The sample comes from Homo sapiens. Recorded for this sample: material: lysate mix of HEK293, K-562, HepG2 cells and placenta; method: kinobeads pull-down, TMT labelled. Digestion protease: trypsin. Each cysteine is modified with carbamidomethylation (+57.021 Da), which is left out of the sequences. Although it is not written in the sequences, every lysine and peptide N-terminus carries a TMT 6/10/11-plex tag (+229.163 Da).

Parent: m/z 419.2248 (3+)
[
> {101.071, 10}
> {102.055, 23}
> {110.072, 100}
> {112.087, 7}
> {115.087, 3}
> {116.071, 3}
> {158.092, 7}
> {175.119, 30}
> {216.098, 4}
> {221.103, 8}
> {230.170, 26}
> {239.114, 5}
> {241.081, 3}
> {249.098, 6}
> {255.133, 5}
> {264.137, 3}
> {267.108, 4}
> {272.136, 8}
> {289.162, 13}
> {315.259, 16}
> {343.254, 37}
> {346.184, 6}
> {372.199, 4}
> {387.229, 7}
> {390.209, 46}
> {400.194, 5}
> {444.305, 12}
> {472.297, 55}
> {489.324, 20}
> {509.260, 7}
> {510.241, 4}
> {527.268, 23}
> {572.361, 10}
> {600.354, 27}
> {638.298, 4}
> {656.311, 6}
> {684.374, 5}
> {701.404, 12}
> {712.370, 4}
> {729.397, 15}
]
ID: LEQEHTNR
P(correct): 0.99
Modified residues: only the fixed ones
Formula: C49[13C]4H87N16[15N]O18
Precursor mass error: +0.5 ppm
Backbone bonds with an ion: 7 of 7
Source protein: STE20-like serine/threonine-protein kinase (SLK, Q9H2G2)
Organism: Homo sapiens
Measured neutral mass: 1254.653 Da
Marked peaks:
| m/z | ion |
|---|---|
| 101.071 | imm Q |
| 102.055 | imm E |
| 110.072 | imm H |
| 112.087 | imm R-NH3 |
| 158.092 | y1-NH3 |
| 175.119 | y1 |
| 216.098 | internal-TN |
| 221.103 | internal-HT-H2O |
| 230.170 | intact tag |
| 239.114 | internal-HT |
| 249.098 | internal-EH-H2O |
| 255.133 | y4-H2O²⁺ |
| 264.137 | y4²⁺ |
| 267.108 | internal-EH |
| 272.136 | y2-NH3 |
| 289.162 | y2 |
| 315.259 | a1 |
| 343.254 | b1 |
| 372.199 | y3-H2O |
| 390.209 | y3 |
| 444.305 | a2 |
| 472.297 | b2 |
| 509.260 | y4-H2O |
| 510.241 | y4-NH3 |
| 527.268 | y4 |
| 572.361 | a3 |
| 600.354 | b3 |
| 638.298 | y5-H2O |
| 656.311 | y5 |
| 701.404 | a4 |
| 712.370 | b4-NH3 |
| 729.397 | b4 |